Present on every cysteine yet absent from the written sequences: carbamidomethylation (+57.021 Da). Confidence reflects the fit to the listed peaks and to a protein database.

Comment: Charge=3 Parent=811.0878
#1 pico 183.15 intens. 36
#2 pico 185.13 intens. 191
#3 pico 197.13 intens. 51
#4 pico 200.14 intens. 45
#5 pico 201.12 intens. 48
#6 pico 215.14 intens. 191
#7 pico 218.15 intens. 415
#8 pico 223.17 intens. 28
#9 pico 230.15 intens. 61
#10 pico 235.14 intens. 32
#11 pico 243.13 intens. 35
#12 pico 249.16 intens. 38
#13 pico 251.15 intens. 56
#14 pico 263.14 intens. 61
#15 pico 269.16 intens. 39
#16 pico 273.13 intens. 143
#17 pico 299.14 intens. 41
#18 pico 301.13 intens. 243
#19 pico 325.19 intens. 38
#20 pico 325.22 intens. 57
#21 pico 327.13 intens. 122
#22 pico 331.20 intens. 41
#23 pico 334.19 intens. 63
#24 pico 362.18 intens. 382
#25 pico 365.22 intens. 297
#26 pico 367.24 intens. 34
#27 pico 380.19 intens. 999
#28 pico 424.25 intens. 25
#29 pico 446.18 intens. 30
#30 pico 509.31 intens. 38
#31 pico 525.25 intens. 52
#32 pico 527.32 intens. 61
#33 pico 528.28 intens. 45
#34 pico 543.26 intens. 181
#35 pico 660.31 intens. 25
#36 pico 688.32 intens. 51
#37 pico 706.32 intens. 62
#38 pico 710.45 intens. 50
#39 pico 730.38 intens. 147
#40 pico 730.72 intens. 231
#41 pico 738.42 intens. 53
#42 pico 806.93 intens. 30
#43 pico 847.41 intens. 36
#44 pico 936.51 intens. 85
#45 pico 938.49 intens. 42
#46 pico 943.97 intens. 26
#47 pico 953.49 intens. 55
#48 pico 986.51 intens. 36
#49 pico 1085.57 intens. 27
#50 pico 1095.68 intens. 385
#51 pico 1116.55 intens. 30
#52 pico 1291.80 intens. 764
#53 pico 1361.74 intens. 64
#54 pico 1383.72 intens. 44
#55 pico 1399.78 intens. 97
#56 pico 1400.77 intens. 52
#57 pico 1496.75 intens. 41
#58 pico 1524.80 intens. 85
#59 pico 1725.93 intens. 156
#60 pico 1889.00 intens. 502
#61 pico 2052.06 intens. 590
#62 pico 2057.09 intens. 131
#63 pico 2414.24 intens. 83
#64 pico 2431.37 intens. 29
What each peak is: [(218.15, "y2"), (365.22, "y3"), (528.28, "y4"), (738.42, "y6"), (936.51, "y8"), (1383.72, "y12"), (806.93, "y14++"), (1725.93, "y15"), (1889.00, "y16"), (2052.06, "y17"), (730.38, "y18+++"), (243.13, "b2"), (380.19, "b3"), (543.26, "b4"), (706.32, "b5"), (847.41, "b14++"), (200.14, "y2-H2O"), (201.12, "y2-NH3"), (362.18, "b3-H2O"), (525.25, "b4-H2O"), (688.32, "b5-H2O"), (943.97, "b16-NH3++"), (215.14, "a2"), (251.15, "internal LH"), (273.13, "internal HY-CO"), (299.14, "internal YY-CO"), (301.13, "internal HY"), (327.13, "internal YY"), (730.72, "y18+++ M+1")]
Sequences that fit:
  ELHYYLTQYAGRPTPLYFAK | 0.99
Intensity explained: 65%
Backbone bonds with an ion: 11 of 19
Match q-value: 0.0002
Organism: Nitrososphaera viennensis
Measured neutral mass: 2430.242 Da
Order not shown by the fragments: E1-L2, T7-Q8, Y9-R12, P13-T14, P15-L16, A19-K20

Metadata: The specimen is from Nitrososphaera viennensis EN76. The sample: strain: EN76; material: cells; treatment: copper limitation (TETA chelator); time: 13 days; extract: TRIzol protein extract. The protein sample was treated with trypsin for digestion. MS/MS acquired on Q Exactive Plus. These are deconvoluted peaks, so an ion of higher charge, the precursor included, can appear at its 1+ m/z.